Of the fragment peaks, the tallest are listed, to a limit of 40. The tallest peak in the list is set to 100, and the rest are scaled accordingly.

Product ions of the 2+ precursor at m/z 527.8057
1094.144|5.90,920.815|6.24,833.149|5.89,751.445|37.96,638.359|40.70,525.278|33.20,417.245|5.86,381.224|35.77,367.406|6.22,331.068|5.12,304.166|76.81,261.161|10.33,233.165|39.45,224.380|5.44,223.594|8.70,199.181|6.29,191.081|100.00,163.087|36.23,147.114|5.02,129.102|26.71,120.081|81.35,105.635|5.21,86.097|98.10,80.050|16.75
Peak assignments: 147.114: y_1, 381.224: y_3, 525.278: y_5, 638.359: y_6, 751.445: y_7, 191.081: b_1, 304.166: b_2, 417.245: b_3, 129.102: y_1-18, 163.087: a_1, 86.097: Imm-L/I, 120.081: Imm-F
Best candidate: [+43.0058]-FLLLGSPHK [85%] / anything else [15%]
Formula: C50H79N13O12
Theoretical neutral mass: 1053.5971 Da
Intensity explained: 83%
Cleavages seen: 6 of 8
From protein: Uncharacterized protein (NVIE_005330, A0A060HDC1)
Residues: 81-89
Organism: Nitrososphaera viennensis
Residues the ladder does not order: G5-S6, P7-H8

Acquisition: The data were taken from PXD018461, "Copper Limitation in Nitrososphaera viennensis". The sample under study is from Nitrososphaera viennensis EN76. Sample details: strain: EN76; material: cells; treatment: copper limitation (TETA chelator); time: 13 days; extract: TRIzol protein extract. Peptides were produced with trypsin as the protease. Acquisition was done on Q Exactive Plus. These are deconvoluted peaks, so an ion of higher charge, the precursor included, can appear at its 1+ m/z.